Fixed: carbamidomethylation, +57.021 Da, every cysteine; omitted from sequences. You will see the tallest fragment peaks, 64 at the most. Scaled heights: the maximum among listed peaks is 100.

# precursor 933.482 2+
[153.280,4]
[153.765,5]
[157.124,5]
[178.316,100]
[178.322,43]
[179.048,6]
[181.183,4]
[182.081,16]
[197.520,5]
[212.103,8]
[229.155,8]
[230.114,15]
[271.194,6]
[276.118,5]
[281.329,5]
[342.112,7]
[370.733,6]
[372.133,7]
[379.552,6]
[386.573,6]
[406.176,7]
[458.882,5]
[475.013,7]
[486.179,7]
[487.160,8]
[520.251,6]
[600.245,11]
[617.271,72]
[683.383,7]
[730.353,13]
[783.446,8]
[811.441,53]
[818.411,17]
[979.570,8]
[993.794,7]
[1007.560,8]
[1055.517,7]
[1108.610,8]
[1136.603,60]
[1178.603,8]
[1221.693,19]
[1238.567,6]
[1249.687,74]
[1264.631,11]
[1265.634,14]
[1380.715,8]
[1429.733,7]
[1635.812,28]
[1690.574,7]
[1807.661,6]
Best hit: NALREVQPVELPNCNL (prob. 90%)
Intensity explained: 52%
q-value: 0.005
Source protein: Serum paraoxonase/arylesterase 1 (PON1, P27169)
Precursor neutral mass: 1864.949 Da
Order not fixed by the main ion series: N1-V6, P8-V9, P12-N13, C14-L16
Peak identities: y3 (406.176); y5 (617.271); y6 (730.353); y9 (1055.517); b6 (683.383); b7 (811.441); b9 (1007.560); b10 (1136.603); b11 (1249.687); y5-NH3 (600.245); y11-H2O (1264.631); a7 (783.446); a9 (979.570); a10 (1108.610); a11 (1221.693); int. PN (212.103); int. PNC (372.133); int. PNCN (486.179); y11-H2O M+1 (1265.634)

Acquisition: Taxonomy: Homo sapiens. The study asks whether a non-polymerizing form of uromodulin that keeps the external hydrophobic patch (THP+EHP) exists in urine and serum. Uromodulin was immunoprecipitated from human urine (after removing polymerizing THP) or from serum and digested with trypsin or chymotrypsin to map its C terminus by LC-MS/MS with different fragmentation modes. Sample details: method: Orbitrap Fusion Lumos, chymotrypsin digest, EThcD. The sample was digested using chymotrypsin. The peptide ions were fragmented by HCD.